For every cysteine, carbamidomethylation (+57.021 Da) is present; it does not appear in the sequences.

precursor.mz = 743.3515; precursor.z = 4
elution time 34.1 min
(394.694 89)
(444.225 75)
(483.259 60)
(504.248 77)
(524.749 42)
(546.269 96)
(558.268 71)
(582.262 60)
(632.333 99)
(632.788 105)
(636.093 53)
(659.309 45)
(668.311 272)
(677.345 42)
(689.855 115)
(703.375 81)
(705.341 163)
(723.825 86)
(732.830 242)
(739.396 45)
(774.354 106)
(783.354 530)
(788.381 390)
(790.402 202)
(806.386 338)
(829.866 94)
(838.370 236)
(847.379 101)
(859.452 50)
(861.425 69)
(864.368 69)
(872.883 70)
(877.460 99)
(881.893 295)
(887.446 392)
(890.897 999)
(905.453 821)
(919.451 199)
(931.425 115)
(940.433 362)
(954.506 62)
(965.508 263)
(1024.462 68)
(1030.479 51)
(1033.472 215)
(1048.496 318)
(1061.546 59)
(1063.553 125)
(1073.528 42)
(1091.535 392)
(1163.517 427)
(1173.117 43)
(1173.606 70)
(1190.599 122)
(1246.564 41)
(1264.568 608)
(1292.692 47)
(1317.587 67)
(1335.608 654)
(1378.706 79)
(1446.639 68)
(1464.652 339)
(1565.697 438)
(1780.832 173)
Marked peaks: 890.897 is y16^2; 905.453 is b8; 1335.608 is y12; 1264.568 is y11; 783.354 is y14^2; 1565.697 is y14; 1163.517 is y10; 887.446 is b8-H2O; 1091.535 is b9; 788.381 is b7-H2O; 940.433 is y17^2; 1464.652 is y13; 806.386 is b7; 1048.496 is y9; 881.893 is y16-H2O^2; 668.311 is y12^2; 732.830 is y13^2; 838.370 is y15-H2O^2; 1033.472 is y18^2; 790.402 is y7; 919.451 is y8; 705.341 is b6; 1190.599 is b10; 931.425 is y17-H2O^2; 774.354 is y14-H2O^2; 632.788 is y11^2; 847.379 is y15^2; 877.460 is a8; 632.333 is y5; 546.269 is b9^2; 394.694 is b7-H2O^2; 723.825 is y13-H2O^2; 703.375 is y6; 504.248 is y4; 444.225 is b8-H2O^2; 558.268 is b5; 1024.462 is y18-H2O^2; 1446.639 is y13-H2O; 1317.587 is y12-H2O; 582.262 is y10^2; 1030.479 is y9-H2O; 659.309 is y12-H2O^2; 524.749 is y9^2; 1073.528 is b9-H2O; 677.345 is a6; 1246.564 is y11-H2O
Candidates, best first:
1. HLYSGFTVWVSQTEATDEESAKEEAR [99%]
Elemental formula: C129H192N34O47 | Bonds covered: 18 of 25 | Observed mass: 2969.377 Da | Stretches of unproven order: H1-G5, E23-R26

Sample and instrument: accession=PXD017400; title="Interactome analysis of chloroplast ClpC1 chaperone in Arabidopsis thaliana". Sample organism: Arabidopsis thaliana. Conditions of this sample: material: rosette leaf, StrepTactin affinity eluate. Protein digestion was performed with trypsin. What were the spectra measured on? Q Exactive.